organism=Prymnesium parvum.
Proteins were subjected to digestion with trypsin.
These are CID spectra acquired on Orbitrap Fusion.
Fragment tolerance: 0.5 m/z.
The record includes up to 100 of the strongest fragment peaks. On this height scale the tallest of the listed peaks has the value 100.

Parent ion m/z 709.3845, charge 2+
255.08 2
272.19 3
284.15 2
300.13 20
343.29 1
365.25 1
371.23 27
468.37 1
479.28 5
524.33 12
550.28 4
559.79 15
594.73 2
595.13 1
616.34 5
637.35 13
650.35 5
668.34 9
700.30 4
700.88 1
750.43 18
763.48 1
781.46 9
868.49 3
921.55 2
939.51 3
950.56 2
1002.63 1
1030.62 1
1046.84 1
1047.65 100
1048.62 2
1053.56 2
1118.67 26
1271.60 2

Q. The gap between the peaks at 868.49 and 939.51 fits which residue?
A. The difference is 71.02, which corresponds to alanine (A), residue mass 71.04.

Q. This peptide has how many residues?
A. 14 residues long.

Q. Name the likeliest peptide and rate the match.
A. DAIAPSILSANFAK (very high)

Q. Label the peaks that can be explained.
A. y10 at 1047.65; b4 at 371.23; y11 at 1118.67; b3 at 300.13; y7 at 750.43; y11^2+ at 559.79; y6 at 637.35; y10^2+ at 524.33; b8 at 781.46; b7 at 668.34; y12^2+ at 616.34; b7-H2O at 650.35; y4 at 479.28; prec-H2O^2+ at 700.30; y5 at 550.28; b9 at 868.49; a3 at 272.19; b10 at 939.51; y9 at 950.56; b10-H2O at 921.55; y10 M+1 at 1048.62; b11 at 1053.56; y3 at 365.25; b8-H2O at 763.48

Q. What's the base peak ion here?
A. Ion y10 is the peak at m/z 1047.65: the last 10 residues (PSILSANFAK), charge 1+.